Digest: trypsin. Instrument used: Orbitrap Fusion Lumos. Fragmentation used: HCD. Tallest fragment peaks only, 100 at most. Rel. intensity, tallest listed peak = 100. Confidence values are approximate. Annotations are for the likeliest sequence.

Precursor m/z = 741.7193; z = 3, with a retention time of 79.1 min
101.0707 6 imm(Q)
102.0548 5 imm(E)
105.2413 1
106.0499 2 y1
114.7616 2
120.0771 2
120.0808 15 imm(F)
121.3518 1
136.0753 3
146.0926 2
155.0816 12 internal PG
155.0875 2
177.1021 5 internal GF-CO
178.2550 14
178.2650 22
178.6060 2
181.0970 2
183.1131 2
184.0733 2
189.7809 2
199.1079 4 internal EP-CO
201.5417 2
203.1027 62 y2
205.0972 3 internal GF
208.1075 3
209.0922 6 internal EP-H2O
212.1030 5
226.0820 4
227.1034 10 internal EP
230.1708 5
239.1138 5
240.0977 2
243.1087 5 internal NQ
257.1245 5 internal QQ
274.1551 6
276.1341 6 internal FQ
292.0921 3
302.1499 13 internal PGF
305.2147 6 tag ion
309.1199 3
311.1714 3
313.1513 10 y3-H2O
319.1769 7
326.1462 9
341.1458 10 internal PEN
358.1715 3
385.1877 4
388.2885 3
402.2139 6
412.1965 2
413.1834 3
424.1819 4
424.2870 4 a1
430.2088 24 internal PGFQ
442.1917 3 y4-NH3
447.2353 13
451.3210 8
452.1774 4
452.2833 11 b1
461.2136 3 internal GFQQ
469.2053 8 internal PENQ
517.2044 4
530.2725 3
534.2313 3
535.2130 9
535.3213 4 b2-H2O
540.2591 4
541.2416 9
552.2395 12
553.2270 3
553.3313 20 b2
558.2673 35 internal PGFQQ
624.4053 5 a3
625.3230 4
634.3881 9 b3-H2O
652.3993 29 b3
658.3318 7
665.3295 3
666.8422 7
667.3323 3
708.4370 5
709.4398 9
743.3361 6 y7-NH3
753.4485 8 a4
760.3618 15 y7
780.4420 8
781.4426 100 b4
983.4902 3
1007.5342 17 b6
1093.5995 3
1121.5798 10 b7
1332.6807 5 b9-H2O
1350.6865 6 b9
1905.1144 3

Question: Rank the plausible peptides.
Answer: (tmtpro)-FTVEPENQTIPGFQQPS (prob. 90%)

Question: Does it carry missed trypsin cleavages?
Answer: None present.

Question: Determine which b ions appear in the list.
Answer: b1, b2, b3, b4, b6, b7 and b9.

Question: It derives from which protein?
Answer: Steroid receptor RNA activator 1 (Sra1, Q80VJ2), residues 204 to 220.

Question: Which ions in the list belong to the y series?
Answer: y1, y2 and y7.